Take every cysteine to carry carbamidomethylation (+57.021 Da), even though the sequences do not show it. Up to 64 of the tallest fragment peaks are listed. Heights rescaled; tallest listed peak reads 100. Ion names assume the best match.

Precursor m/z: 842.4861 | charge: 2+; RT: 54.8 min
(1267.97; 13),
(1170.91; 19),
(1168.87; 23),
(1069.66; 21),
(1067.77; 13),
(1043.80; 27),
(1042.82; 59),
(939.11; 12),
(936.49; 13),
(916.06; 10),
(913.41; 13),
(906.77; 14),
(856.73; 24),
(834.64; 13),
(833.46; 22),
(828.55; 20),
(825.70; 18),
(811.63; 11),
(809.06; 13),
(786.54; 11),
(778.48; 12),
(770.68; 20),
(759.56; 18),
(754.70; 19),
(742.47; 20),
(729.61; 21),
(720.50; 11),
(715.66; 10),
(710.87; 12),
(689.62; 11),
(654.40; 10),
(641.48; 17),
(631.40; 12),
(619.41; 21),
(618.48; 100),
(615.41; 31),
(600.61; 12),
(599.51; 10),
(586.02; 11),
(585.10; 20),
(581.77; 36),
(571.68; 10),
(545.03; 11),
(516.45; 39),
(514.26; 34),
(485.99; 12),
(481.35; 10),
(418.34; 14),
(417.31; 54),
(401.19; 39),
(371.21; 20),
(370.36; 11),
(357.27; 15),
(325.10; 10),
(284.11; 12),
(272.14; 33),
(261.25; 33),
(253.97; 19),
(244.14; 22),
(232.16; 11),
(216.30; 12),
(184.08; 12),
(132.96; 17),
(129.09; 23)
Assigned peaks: 129.09 y1-H2O; 244.14 a3 or y2-NH3; 261.25 y2; 272.14 b3; 357.27 a4; 417.31 y4; 418.34 y4 isotope; 514.26 b5; 516.45 y5; 585.10 b11^2; 615.41 y6; 742.47 y14^2; 828.55 b8; 833.46 precursor-H2O^2; 856.73 y8; 1042.82 y10; 1043.80 y10 isotope; 1069.66 b10; 1168.87 b11; 1170.91 y11; 1267.97 b12
Best match: ISAIEKGEQIVVGVNK
Certainty: confident, 98%
Alternative assignments: none found
Mods: none | Theoretical neutral mass: 1682.9567 Da | From protein: Protein meaA (KEC54_01200, A0AAX3WFR7) | Protein positions: 394-409 | Organism: Methylorubrum extorquens | Measured neutral mass: 1682.958 Da | Order not shown by the fragments: I1-S2, I4-E5, G7-E8, Q9-I10, G13-V14, N15-K16

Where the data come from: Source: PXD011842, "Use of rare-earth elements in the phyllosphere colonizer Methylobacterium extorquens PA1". The material is from Methylorubrum extorquens PA1. Experimental condition: strain: PA1; material: bacterial cells. The protein sample was treated with trypsin for digestion. The peptide ions were fragmented by HCD; the mass spectrometer was Orbitrap Fusion. The fragment scans are low resolution (about ±0.5 m/z).